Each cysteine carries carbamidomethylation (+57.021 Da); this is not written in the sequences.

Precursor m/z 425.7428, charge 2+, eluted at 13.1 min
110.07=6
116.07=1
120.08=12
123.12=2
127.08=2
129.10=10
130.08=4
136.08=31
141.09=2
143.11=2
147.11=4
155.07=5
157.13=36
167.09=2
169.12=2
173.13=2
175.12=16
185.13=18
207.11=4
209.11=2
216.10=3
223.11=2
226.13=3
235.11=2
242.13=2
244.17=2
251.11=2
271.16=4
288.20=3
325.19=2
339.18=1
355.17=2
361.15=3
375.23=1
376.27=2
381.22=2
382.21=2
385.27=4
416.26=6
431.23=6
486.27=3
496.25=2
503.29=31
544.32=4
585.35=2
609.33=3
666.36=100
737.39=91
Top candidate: IAYSQLR - near certain
Modifications: none
Calculated mass: 849.4709 Da
Mass error: +0.2 ppm
Explained intensity: 76%
Backbone bonds with an ion: 6 of 6
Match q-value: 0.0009
From protein: Fibronectin (FN1, P02751)
Protein's organism: Homo sapiens
Specificity: one end was not made by the enzyme
Order not fixed by the main ion series: none
Ions assigned:
110.07=6 <?>
116.07=1 <?>
120.08=12 <?>
123.12=2 <?>
127.08=2 <?>
129.10=10 <?>
130.08=4 <?>
136.08=31 <imm. Y>
141.09=2 <?>
143.11=2 <?>
147.11=4 <?>
155.07=5 <?>
157.13=36 <a2>
167.09=2 <?>
169.12=2 <?>
173.13=2 <?>
175.12=16 <y1>
185.13=18 <b2>
207.11=4 <internal-AY-CO>
209.11=2 <?>
216.10=3 <internal-SQ>
223.11=2 <?>
226.13=3 <?>
235.11=2 <internal-AY>
242.13=2 <?>
244.17=2 <?>
251.11=2 <?>
271.16=4 <?>
288.20=3 <y2>
325.19=2 <?>
339.18=1 <?>
355.17=2 <?>
361.15=3 <?>
375.23=1 <?>
376.27=2 <?>
381.22=2 <?>
382.21=2 <?>
385.27=4 <?>
416.26=6 <y3>
431.23=6 <?>
486.27=3 <y4-NH3>
496.25=2 <?>
503.29=31 <y4>
544.32=4 <?>
585.35=2 <?>
609.33=3 <?>
666.36=100 <y5>
737.39=91 <y6>

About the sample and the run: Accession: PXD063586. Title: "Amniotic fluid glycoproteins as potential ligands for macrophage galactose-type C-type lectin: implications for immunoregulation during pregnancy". organism=Homo sapiens. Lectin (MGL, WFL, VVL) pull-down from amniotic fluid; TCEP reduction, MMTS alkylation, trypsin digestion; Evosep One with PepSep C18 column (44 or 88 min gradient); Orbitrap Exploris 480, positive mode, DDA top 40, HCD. Recorded for this sample: material: amniotic fluid. The proteins were cleaved with trypsin. Run on Orbitrap Exploris 480.